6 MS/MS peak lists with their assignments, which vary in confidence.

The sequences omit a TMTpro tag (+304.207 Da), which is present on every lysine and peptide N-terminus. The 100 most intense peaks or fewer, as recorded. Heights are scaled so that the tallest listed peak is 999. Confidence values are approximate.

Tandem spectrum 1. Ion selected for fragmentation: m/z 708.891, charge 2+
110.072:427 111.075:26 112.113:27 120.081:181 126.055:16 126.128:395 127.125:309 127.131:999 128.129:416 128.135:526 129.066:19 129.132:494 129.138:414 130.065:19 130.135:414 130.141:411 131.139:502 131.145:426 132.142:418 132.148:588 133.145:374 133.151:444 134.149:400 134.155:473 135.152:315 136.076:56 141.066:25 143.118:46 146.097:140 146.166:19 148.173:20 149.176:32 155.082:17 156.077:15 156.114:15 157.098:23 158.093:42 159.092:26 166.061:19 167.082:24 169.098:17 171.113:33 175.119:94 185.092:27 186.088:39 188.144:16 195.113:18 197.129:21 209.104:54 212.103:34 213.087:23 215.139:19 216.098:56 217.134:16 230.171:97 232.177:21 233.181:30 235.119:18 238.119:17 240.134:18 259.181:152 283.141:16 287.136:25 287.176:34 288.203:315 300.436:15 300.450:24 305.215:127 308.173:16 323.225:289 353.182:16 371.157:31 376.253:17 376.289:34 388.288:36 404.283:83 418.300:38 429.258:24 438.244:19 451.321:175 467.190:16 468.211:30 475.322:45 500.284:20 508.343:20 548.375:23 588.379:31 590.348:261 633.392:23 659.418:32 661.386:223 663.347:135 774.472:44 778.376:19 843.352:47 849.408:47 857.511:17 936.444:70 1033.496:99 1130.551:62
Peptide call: no confident match

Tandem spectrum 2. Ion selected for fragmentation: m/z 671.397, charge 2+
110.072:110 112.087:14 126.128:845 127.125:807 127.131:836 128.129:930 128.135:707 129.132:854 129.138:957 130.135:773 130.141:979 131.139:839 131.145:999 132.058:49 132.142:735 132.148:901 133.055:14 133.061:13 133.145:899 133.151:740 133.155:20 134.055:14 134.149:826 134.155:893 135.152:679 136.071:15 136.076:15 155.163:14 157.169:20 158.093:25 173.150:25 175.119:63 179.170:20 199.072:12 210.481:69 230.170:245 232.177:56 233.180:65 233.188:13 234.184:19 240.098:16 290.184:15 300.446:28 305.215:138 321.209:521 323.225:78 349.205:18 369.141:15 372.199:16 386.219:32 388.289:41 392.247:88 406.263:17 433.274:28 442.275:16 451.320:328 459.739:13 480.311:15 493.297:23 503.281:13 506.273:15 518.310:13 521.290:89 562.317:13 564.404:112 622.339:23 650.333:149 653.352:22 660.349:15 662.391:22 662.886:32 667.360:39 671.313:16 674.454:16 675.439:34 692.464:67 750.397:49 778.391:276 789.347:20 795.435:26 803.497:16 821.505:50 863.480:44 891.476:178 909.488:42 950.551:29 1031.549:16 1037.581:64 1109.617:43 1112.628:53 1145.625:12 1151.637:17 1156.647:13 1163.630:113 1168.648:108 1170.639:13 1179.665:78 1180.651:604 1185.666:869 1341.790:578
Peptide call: unassigned

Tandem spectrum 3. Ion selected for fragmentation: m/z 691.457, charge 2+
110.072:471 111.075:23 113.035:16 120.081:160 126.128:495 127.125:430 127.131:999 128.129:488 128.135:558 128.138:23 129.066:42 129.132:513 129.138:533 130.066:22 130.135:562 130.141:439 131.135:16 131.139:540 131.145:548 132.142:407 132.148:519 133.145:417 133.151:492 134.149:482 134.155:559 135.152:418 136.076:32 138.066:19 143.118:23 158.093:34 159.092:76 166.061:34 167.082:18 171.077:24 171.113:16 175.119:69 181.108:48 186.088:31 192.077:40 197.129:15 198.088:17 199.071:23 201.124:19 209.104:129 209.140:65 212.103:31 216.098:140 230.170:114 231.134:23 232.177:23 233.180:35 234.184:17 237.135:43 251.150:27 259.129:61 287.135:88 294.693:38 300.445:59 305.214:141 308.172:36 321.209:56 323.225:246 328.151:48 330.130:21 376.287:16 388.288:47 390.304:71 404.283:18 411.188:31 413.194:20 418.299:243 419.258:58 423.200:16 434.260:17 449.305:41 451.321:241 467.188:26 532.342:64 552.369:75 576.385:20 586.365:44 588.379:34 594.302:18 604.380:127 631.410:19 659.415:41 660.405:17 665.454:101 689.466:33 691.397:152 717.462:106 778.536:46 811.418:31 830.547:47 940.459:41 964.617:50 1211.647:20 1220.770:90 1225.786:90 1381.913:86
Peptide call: unknown

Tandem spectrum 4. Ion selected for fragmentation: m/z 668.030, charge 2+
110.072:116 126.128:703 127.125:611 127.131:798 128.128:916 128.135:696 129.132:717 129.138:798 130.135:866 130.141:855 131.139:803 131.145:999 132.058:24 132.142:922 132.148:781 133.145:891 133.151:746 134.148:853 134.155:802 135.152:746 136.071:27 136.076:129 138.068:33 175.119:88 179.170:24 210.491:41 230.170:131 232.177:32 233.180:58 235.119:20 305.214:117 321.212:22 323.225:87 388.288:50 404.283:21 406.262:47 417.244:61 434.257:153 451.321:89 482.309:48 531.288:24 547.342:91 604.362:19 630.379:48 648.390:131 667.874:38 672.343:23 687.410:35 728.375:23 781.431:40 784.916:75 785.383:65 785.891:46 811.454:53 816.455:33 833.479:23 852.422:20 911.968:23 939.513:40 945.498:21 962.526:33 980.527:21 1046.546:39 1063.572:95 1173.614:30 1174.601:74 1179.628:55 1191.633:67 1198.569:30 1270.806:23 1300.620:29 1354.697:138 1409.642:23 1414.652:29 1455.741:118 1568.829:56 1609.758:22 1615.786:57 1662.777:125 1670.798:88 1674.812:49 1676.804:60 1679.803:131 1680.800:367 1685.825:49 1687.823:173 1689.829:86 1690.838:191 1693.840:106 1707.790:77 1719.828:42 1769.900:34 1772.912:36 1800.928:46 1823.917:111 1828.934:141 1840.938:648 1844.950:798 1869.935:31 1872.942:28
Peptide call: unidentified

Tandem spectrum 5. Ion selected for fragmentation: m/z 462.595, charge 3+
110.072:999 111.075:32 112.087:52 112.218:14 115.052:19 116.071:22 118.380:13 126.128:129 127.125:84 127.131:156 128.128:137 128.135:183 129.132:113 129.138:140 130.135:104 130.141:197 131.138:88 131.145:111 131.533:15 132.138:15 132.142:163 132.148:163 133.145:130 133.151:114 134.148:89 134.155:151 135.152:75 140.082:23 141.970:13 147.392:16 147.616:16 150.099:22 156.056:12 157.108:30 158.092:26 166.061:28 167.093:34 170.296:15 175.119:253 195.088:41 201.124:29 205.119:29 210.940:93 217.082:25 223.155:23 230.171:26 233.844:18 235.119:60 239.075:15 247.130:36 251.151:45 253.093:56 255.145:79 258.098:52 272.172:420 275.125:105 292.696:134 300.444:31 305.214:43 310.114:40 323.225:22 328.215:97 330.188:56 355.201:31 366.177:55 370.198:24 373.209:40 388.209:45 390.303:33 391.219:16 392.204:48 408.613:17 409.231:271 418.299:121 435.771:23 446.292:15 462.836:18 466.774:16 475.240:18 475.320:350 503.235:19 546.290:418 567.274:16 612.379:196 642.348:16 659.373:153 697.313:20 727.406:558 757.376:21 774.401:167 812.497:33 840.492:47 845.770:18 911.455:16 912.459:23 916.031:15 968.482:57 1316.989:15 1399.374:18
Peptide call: no reliable match

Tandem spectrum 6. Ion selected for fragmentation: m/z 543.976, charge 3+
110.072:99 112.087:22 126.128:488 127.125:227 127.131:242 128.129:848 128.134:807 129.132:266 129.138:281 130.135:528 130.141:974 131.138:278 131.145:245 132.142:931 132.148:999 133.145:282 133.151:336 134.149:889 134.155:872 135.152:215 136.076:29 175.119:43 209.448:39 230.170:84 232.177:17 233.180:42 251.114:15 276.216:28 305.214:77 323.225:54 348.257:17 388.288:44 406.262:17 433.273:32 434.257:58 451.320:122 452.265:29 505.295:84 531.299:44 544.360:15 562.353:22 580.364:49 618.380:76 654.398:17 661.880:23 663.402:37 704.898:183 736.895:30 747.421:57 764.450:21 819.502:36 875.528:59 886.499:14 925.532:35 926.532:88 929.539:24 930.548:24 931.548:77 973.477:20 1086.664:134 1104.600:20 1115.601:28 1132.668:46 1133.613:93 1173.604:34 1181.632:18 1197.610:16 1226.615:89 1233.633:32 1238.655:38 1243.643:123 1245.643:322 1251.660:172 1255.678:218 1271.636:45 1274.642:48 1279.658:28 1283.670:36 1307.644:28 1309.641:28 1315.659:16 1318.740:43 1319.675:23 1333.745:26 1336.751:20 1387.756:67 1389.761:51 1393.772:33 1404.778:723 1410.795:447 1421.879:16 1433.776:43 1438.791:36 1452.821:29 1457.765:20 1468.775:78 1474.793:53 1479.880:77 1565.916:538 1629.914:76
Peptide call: EALERM[Oxidation]EK
Certainty: 0.90
Modified residues: oxidation on M6; Theoretical neutral mass: 1628.9053 Da
Peak labels: imm(R-17) = 112.087, tag reporter = 126.128, tag reporter = 127.125, tag reporter = 127.131, tag reporter = 128.129, tag reporter = 128.134, tag reporter = 129.132, tag reporter = 129.138, tag reporter = 130.135, tag reporter = 130.141, tag reporter = 131.138, tag reporter = 131.145, tag reporter = 132.142, tag reporter = 132.148, tag reporter = 133.145, tag reporter = 133.151, tag reporter = 134.149, tag reporter = 134.155, tag reporter = 135.152, tag ion = 305.214, a1 = 406.262, b1 = 434.257, y1 = 451.320, b5^2 = 452.265, b2 = 505.295, y2-18 = 562.353, y2 = 580.364, b3 = 618.380, y3-64 = 663.402, b4 = 747.421, y4-64 = 819.502, b5-17 = 886.499, b7-64 = 1115.601, y7-64 = 1132.668, precursor = 1629.914

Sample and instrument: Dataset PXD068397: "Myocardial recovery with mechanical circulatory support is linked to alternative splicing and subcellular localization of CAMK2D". organism=Homo sapiens. The study seeks molecular signatures of myocardial recovery (reverse remodeling) after left ventricular assist device support in heart failure. Paired pre- and post-LVAD myocardial samples from responders and non-responders, plus non-failing control hearts, were profiled by RNA-seq and TMT proteomics and phosphoproteomics, with follow-up in rodent cardiomyocytes and engineered heart tissues. The proteins had been digested by trypsin. Analysis was carried out on Q Exactive HF-X. The peak lists were processed by MaxQuant, which moves fragments of known charge to their 1+ m/z.